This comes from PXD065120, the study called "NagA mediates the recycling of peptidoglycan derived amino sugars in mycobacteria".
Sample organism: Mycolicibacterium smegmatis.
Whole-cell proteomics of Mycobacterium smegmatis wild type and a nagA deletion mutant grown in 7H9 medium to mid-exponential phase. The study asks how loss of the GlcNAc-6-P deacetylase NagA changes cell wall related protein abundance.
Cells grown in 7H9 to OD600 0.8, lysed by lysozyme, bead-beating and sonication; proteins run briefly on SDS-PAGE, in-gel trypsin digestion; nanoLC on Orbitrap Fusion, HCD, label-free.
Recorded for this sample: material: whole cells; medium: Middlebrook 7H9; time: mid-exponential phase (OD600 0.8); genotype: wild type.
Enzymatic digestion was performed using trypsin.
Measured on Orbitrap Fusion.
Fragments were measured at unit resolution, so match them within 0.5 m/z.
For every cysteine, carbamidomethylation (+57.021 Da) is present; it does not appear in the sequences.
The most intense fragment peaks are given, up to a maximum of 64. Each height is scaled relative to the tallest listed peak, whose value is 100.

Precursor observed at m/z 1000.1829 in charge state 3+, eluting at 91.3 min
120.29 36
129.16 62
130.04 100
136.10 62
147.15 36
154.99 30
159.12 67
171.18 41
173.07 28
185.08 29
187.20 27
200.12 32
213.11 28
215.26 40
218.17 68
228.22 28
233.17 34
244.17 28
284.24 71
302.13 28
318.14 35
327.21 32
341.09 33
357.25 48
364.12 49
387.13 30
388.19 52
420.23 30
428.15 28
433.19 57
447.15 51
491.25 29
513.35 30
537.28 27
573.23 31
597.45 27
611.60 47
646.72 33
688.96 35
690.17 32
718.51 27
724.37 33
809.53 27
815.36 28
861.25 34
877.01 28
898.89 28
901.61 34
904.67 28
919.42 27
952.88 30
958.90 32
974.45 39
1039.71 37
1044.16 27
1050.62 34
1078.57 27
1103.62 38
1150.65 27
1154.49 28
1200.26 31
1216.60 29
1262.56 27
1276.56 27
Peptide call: YPGEYSAMVLSGPAVNAHDGVSPVLVAVAK
ID confidence: 90%
Modifications: none
Chemical formula: C135H212N34O41S
Theoretical neutral mass: 2997.5270 Da
Explained intensity: 29%
Protein's organism: Mycolicibacterium smegmatis
Observed mass: 2997.527 Da
Peaks accounted for: y1-H2O = 129.16, imm. Y = 136.10, y1 = 147.15, y3(2+) = 159.12, y2-H2O = 200.12, y2 = 218.17, a2 = 233.17, y5(2+) = 244.17, b3 = 318.14, y4 = 388.19, b4 = 447.15, y11 = 1039.71, y22(2+) = 1050.62, b23(2+) = 1150.65, b24(2+) = 1200.26, y26(2+) = 1276.56